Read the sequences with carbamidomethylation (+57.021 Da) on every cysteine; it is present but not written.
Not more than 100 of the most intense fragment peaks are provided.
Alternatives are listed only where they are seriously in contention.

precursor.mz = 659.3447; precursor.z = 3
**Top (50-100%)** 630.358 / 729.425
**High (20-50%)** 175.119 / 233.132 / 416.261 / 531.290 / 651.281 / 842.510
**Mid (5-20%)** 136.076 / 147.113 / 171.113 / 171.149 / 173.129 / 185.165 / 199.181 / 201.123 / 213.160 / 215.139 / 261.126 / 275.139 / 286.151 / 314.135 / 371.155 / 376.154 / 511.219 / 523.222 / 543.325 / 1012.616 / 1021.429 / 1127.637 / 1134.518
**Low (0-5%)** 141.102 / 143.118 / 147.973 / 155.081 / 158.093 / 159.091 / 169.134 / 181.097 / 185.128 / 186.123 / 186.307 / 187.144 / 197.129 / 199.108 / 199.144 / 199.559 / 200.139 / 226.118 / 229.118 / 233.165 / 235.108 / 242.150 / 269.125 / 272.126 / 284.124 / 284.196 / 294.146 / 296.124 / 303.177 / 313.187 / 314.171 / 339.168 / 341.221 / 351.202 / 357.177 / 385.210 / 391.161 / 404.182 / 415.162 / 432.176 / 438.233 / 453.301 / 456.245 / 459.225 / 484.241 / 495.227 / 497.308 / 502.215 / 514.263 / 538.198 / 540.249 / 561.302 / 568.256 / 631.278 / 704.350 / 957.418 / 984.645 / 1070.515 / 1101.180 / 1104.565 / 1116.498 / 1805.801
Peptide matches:
- M[Oxidation]IDFQPTDGLIVVDIQR: almost certain
Chemical formula: C87H142N22O28S; Precursor error: +1.9 ppm; Explained intensity: 79%; Protein match: nicotinamidase (pncA, B5Y7K7); Residues: 1-17; Species: Coprothermobacter proteolyticus; Order not fixed by the main ion series: M1-I2, P6-T7
Annotation:
175.119 → y1
303.177 → y2
416.261 → y3
531.290 → y4
630.358 → y5
729.425 → y6
842.510 → y7
1012.616 → y9
1127.637 → y10
261.126 → b2
376.154 → b3
523.222 → b4
651.281 → b5
1021.429 → b9
1134.518 → b10
158.093 → y1-NH3
286.151 → y2-NH3
514.263 → y4-NH3
197.129 → b2-CH4SO
459.225 → b4-CH4SO
1070.515 → b10-CH4SO
1116.498 → b10-H2O
233.132 → a2
495.227 → a4
143.118 → internal GL-CO
171.113 → internal GL
171.149 → internal VV-CO
181.097 → internal PT-H2O
185.165 → internal IV-CO
199.108 → internal PT
199.144 → internal VV
201.123 → internal ID-CO
213.160 → internal IV
226.118 → internal QP
229.118 → internal ID
242.150 → internal IQ
284.196 → internal GLI
296.124 → internal PTD-H2O
314.135 → internal PTD
314.171 → internal VVD
357.177 → internal DIQ
371.155 → internal PTDG
391.161 → internal DFQ
456.245 → internal VDIQ
484.241 → internal PTDGL

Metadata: Sample details: organism: SEM1b microbial consortium (Ruminiclostridium thermocellum, Coprothermobacter proteolyticus, Methanothermobacter thermautotrophicus and others); material: cells from culture; medium: spruce cellulose medium; time: 13 h. Cleaved with trypsin. Setup: Q Exactive, HCD.